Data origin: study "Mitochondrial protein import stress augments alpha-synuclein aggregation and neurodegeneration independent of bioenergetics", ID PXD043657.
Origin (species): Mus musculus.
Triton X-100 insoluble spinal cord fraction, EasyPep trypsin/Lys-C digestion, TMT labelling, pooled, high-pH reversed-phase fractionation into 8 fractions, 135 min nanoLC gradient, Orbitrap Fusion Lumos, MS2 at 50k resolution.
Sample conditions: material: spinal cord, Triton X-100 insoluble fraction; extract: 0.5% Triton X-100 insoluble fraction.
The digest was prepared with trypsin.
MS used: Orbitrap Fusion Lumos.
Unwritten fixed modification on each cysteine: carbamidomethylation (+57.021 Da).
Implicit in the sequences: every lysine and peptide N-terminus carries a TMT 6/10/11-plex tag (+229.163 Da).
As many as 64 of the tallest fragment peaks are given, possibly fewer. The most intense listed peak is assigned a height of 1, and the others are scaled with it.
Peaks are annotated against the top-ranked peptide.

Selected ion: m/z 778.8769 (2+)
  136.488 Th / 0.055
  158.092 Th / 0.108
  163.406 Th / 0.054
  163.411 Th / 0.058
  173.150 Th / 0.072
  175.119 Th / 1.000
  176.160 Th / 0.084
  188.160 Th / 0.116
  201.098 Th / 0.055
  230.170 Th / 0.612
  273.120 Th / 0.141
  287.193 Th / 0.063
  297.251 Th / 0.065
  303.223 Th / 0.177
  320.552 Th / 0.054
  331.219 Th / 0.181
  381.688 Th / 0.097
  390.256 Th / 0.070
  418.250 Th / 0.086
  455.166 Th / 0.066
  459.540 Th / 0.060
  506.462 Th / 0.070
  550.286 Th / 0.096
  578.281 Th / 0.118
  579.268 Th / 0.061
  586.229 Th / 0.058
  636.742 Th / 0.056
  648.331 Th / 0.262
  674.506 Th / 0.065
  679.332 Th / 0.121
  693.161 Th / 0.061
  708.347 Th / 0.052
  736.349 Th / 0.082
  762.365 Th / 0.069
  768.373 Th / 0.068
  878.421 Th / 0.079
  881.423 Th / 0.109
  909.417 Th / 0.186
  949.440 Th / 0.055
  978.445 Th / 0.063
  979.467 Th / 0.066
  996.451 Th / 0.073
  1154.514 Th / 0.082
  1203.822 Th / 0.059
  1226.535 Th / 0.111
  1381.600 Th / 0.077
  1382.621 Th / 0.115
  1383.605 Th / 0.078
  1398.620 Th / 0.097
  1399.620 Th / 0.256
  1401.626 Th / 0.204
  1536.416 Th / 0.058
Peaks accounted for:
| m/z | ion |
|---|---|
| 175.119 | y1 |
| 648.331 | y6 |
| 878.421 | y8 |
| 979.467 | y9 |
| 1226.535 | y11 |
| 331.219 | b1 |
| 418.250 | b2 |
| 578.281 | b3 |
| 679.332 | b4 |
| 909.417 | b6 |
| 996.451 | b7 |
| 1154.514 | b9 |
| 1382.621 | b11 |
| 158.092 | y1-NH3 |
| 273.120 | y2-NH3 |
| 762.365 | b5-H2O |
| 978.445 | b7-H2O |
| 303.223 | a1 |
| 390.256 | a2 |
| 550.286 | a3 |
| 881.423 | a6 |
| 230.170 | tag ion |
Peptide: TSCTTESTGLDR (firm)
Elemental formula: C58[13C]4H106N17[15N]O26S
Monoisotopic mass: 1555.7351 Da
Explained intensity: 62%
Cleavages seen: 8 of 11
Protein match: Reticulon-3 (Rtn3, Q9ES97)
Position in protein: 342-353
Organism: Mus musculus
Neutral mass: 1555.739 Da